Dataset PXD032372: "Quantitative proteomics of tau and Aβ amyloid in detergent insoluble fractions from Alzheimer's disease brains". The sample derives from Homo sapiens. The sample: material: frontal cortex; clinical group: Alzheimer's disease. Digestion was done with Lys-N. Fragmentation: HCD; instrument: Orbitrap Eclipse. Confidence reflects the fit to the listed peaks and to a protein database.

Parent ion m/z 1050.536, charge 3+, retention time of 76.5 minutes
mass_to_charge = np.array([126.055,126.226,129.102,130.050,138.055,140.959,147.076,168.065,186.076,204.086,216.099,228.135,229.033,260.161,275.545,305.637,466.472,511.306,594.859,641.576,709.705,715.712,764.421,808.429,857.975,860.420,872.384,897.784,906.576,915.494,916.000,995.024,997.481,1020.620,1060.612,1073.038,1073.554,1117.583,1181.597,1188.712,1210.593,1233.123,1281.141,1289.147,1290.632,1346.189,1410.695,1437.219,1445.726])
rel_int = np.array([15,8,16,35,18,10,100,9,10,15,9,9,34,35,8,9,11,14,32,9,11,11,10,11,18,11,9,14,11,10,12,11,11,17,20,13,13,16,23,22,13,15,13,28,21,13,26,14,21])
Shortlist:
- KKPTPIQLNPAPDGSAVN[Deamidated]GTSSAETNLEALQ, good, 85%
Modified residues: deamidation on N18; Monoisotopic mass: 3148.5888 Da; Matched intensity: 52%; Bonds covered: 10 of 30; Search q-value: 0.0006; Measured neutral mass: 3148.586 Da; Residues whose order the peaks leave open: P3-L8, P10-A11, P12-V17, G19-E24, T25-N26, L27-A29
Ions assigned:
147.076	y1
260.161	y2
129.102	b2^2
906.576	b8
1020.620	b9
1188.712	b11
594.859	b11^2
857.975	b17^2
915.494	b18^2
1181.597	b24^2
1289.147	b26^2
1445.726	b29^2
130.050	y1-NH3
764.421	b15-NH3^2
1073.038	b22-NH3^2
1437.219	b29-NH3^2
216.099	int TN
228.135	int LN
916.000	b18^2 M+1